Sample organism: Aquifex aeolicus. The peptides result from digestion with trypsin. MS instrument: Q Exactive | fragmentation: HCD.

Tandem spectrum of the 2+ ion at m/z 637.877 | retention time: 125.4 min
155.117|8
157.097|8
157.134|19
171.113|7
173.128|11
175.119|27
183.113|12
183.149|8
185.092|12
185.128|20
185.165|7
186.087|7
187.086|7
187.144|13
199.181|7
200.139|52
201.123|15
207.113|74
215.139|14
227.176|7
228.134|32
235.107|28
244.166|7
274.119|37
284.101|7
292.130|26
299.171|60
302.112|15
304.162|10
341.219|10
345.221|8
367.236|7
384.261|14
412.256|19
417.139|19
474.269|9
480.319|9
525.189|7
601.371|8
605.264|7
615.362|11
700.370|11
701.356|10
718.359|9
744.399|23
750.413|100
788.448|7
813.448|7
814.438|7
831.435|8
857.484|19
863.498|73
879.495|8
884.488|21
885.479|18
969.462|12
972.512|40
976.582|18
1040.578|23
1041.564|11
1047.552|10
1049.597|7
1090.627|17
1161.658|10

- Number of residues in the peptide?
  Residue count: 11.

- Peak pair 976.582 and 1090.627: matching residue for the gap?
  The residue matching the gap of 114.045 is asparagine (N), residue mass 114.043.

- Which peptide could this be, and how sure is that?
  LANLIIYEAVR [very high, 99%]

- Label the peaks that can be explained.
  750.413 y(6); 863.498 y(7); 299.171 b(3); 175.119 y(1); 185.128 b(2); 412.256 b(4); 157.134 a(2); 976.582 y(8); 1090.627 y(9); 384.261 a(4); 341.219 NLI internal; 1161.658 y(10); 474.269 y(4); 345.221 y(3)
Likely also present: SFGVAINYYIK/2 at m/z 637.84, with 235.107 b(2); 292.130 b(3); 700.370 y(5); 813.448 y(6); 884.488 y(7); 1040.578 y(9)